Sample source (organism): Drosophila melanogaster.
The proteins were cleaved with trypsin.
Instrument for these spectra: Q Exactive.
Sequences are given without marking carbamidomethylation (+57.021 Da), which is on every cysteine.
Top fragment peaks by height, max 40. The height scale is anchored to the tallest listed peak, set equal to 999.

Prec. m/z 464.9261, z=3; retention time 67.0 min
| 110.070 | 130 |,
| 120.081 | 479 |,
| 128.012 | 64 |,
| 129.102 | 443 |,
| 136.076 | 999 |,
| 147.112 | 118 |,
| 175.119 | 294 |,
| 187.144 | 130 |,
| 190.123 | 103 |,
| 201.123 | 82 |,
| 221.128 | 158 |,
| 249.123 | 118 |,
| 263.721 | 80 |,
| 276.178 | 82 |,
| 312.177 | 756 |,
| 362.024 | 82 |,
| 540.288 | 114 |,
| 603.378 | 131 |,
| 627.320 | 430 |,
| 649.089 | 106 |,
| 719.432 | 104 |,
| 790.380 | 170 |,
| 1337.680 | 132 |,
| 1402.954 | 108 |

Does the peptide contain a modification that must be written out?
Modifications to report: none.

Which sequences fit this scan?
KITFLYSLDHR
Chance of being right: 99%

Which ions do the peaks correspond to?
110.070 is imm H, 120.081 is imm F, 136.076 is imm Y, 175.119 is y1, 201.123 is internal SL, 221.128 is internal TF-CO, 249.123 is internal TF, 312.177 is y2, 540.288 is y4, 627.320 is y5, 790.380 is y6

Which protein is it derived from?
Dynein axonemal heavy chain 2 (kl-2, Q5LJP0), residues 21 to 31 (shared; other genes: 1).